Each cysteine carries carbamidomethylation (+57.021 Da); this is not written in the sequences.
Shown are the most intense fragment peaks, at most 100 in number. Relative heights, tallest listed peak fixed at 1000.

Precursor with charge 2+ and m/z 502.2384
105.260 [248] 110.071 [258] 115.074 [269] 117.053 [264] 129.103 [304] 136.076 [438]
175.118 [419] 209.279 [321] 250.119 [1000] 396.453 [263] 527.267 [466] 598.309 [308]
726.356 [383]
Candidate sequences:
1. NYQAHQSR (0.99)
Formula: C41H62N16O14
Error: -0.9 ppm
Share of listed intensity explained: 66%
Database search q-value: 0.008
Protein: WD repeat and FYVE domain-containing protein 2 (WDFY2, Q96P53)
Organism: Homo sapiens
Observed mass: 1002.462 Da
Peak assignments: immonium H at 110.071, immonium Y at 136.076, y1 at 175.118, a2 at 250.119, y4 at 527.267, y5 at 598.309, y6 at 726.356

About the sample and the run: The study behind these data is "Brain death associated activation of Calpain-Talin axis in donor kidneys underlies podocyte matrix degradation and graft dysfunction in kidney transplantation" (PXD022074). The sample is from Homo sapiens. Sample details: run type: fraction series; material: kidney cortex biopsy, pooled; fraction: gel slice 15. Digest: trypsin. The data come from Q Exactive HF.